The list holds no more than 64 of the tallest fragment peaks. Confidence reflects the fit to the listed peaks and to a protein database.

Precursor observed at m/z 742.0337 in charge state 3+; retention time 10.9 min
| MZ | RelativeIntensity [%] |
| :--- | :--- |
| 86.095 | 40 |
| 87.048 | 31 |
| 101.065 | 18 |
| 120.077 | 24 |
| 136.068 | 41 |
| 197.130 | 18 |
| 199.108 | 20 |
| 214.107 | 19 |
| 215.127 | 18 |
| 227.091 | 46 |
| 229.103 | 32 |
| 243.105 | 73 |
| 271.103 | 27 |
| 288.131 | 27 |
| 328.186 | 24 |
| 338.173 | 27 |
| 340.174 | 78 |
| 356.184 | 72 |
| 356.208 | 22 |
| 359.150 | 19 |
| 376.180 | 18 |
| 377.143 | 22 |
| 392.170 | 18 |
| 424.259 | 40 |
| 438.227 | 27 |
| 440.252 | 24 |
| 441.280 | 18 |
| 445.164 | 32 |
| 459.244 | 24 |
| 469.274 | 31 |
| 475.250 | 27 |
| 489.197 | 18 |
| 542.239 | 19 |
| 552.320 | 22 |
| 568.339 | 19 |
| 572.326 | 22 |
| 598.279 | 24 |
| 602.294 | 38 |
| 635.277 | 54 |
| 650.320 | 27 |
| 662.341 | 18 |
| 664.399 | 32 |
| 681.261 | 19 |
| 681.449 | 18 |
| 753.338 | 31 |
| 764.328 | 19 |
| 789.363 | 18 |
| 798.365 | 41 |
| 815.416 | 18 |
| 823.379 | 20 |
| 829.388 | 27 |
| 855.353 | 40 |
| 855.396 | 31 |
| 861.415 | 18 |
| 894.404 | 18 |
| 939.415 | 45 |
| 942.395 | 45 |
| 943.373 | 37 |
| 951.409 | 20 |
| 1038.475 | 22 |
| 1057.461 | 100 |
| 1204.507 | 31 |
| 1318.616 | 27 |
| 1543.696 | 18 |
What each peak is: {"y3 +NDK": 376.18, "y4 +V": 475.25, "y5 +C[+57.0215]": 635.28, "y7 +GY": 855.35, "y8 +S": 942.40, "y10 +FD": 1204.51, "y13 +PEL": 1543.70, "b3 +GAN": 243.11, "b4 +L": 356.18, "b5 +I": 469.27, "b6 +V": 568.34, "y3-NH3": 359.15, "b4-H2O": 338.17, "b7-NH3": 664.40, "a5": 441.28, "immonium L/I": 86.10}
Interpretation: GANLIVLPELFDSGYC[+57.0215]VNDK
Chance of being right: 99%
Lower-ranked matches: -
Chemical formula: C99H154N24O32S
Calculated monoisotopic mass: 2223.0882 Da
Precursor mass error: -4.0 ppm
Share of listed intensity explained: 30%
Bond coverage: 11 of 19
Observed mass: 2223.079 Da
Order not shown by the fragments: G1-N3, P8-L10, F11-D12, G14-Y15, N18-K20

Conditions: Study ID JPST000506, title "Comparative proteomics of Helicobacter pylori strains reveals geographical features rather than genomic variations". Recorded for this sample: organism: Helicobacter pylori. Digestion enzyme: trypsin.